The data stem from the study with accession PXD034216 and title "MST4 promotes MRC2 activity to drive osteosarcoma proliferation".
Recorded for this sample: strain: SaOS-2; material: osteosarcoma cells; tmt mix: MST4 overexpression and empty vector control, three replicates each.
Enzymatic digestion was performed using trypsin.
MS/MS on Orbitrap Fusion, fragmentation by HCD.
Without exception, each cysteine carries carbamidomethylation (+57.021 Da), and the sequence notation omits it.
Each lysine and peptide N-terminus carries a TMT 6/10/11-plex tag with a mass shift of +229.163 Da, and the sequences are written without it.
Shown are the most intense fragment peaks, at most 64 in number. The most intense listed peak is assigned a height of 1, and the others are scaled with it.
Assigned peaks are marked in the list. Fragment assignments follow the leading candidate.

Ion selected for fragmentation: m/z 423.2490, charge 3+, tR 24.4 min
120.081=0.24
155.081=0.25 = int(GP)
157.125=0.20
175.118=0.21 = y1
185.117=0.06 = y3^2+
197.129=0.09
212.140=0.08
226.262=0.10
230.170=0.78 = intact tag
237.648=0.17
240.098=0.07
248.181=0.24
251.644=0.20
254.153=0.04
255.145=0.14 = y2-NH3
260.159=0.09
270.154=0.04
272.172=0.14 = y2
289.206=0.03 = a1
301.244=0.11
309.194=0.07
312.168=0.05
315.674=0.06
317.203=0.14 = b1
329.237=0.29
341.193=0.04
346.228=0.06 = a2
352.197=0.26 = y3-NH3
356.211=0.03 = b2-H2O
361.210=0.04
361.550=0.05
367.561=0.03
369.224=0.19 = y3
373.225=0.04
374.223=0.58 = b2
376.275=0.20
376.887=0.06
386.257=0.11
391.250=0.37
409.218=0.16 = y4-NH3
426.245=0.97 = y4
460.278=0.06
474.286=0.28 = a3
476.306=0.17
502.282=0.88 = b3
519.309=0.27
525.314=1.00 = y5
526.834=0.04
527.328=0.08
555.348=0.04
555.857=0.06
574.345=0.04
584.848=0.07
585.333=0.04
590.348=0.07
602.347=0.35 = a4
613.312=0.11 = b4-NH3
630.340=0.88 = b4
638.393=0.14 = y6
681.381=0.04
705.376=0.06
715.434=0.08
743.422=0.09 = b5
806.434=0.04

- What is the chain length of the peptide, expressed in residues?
  10 residues.

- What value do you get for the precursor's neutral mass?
  The neutral mass is 1266.725 Da, from (m/z − 1.00728) × 3.

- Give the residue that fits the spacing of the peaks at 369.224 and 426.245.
  The spacing comes out at 57.021. That corresponds to glycine (G), residue mass 57.021.

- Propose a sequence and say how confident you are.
  SGQQIVGPPR (almost certain)

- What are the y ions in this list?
  y1, y2, y3, y4, y5 and y6.

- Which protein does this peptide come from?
  NSFL1 cofactor p47 (NSFL1C, Q9UNZ2), residues 102 to 111.

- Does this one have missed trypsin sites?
  No, none.

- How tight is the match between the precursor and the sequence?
  The theoretical value, m/z 423.2489, yields a relative error of +0.4 ppm.